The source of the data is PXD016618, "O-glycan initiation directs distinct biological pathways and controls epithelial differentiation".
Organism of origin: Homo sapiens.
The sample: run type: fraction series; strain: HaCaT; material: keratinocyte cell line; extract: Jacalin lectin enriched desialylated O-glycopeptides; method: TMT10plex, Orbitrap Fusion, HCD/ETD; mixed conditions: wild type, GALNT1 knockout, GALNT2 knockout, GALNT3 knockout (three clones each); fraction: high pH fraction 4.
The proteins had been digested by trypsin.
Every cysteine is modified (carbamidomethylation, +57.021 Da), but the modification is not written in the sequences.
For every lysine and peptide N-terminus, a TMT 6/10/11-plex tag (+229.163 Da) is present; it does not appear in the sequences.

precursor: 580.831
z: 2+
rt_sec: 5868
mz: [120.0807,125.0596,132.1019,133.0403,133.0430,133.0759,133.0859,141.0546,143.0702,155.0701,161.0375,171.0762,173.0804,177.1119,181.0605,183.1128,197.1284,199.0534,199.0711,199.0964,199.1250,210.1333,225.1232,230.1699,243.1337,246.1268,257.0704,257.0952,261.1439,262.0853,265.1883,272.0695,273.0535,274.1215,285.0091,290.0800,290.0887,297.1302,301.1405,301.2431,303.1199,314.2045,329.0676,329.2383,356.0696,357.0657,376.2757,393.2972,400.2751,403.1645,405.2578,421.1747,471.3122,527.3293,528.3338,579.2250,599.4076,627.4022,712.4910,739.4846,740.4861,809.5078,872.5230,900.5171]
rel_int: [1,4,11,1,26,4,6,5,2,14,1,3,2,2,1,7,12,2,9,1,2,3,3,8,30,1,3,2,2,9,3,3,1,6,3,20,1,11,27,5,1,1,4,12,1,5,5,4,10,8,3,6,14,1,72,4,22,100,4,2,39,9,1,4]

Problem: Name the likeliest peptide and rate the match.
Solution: {"VAAGVLCEL": "99%"}

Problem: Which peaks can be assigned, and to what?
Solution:
| m/z | ion |
|---|---|
| 132.10 | y1 |
| 261.14 | y2 |
| 421.17 | y3 |
| 329.24 | b1 |
| 400.28 | b2 |
| 471.31 | b3 |
| 528.33 | b4 |
| 627.40 | b5 |
| 740.49 | b6 |
| 900.52 | b7 |
| 243.13 | y2-18 |
| 403.16 | y3-18 |
| 301.24 | a1 |
| 599.41 | a5 |
| 712.49 | a6 |
| 872.52 | a7 |
| 246.13 | internal-LC-28 |
| 262.09 | internal-CE-28 |
| 272.07 | internal-CE-18 |
| 274.12 | internal-LC |
| 290.08 | internal-CE |
| 133.04 | imm C(cam) |
| 230.17 | tag ion |

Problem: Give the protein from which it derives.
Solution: Junction plakoglobin (JUP, P14923), residues 603 to 611 (shared; other genes: 1).

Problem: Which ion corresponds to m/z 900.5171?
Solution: mz=900.5171; ion=b7; description=the first 7 residues (VAAGVLC), charge 1+

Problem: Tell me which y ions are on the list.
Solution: y1, y2 and y3.